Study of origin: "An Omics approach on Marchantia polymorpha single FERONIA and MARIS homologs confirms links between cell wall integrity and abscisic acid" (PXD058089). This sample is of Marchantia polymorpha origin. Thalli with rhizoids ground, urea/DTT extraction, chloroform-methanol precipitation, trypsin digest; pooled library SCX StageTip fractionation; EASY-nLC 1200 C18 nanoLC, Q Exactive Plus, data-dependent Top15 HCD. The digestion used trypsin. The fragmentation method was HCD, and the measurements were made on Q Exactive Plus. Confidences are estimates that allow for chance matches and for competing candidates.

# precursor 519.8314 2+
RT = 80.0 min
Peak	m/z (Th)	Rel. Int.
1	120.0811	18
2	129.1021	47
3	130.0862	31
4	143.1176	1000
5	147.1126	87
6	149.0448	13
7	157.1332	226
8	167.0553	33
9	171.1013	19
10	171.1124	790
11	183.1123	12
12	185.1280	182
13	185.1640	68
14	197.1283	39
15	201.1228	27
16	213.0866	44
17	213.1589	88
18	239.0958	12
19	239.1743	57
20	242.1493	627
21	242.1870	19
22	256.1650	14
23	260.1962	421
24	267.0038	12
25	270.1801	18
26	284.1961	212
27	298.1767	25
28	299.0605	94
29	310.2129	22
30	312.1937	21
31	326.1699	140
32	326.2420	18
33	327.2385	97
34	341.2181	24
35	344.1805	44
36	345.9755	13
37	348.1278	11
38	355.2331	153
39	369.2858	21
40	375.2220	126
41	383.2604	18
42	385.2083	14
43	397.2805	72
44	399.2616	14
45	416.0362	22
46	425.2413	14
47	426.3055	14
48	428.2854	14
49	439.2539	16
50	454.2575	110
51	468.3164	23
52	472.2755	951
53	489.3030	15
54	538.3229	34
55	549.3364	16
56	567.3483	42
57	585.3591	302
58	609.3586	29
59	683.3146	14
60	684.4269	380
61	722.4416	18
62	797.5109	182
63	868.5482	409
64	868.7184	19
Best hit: AVALVLPN[+0.9840]LK (confident)
Modified residues: deamidation on N8
Theoretical neutral mass: 1037.6485 Da
Mass error: -0.2 ppm
Intensity explained: 88%
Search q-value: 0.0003
Source protein: Glyceraldehyde-3-phosphate dehydrogenase (AXG93_4577s1050, A0A176W4W7)
Organism: Marchantia polymorpha
Neutral mass: 1037.648 Da
Residues the ladder does not order: A1-V2
Peaks accounted for:
| m/z | ion |
|---|---|
| 129.1021 | y(1)-H2O |
| 130.0862 | y(1)-NH3 |
| 143.1176 | a(2) |
| 147.1126 | y(1) |
| 157.1332 | AL-CO internal |
| 171.1124 | b(2) |
| 185.1280 | AL internal |
| 185.1640 | LV-CO internal |
| 213.0866 | PN[+0.9840] internal |
| 213.1589 | LV internal |
| 242.1493 | b(3) |
| 242.1870 | y(2)-H2O |
| 260.1962 | y(2) |
| 284.1961 | VAL internal |
| 310.2129 | VLP internal |
| 326.1699 | LPN[+0.9840] internal |
| 326.2420 | LVL internal |
| 327.2385 | a(4) |
| 355.2331 | b(4) |
| 375.2220 | y(3) |
| 397.2805 | ALVL internal |
| 399.2616 | y(7)++ |
| 425.2413 | VLPN[+0.9840] internal |
| 439.2539 | LPN[+0.9840]L internal |
| 472.2755 | y(4) |
| 585.3591 | y(5) |
| 684.4269 | y(6) |
| 797.5109 | y(7) |
| 868.5482 | y(8) |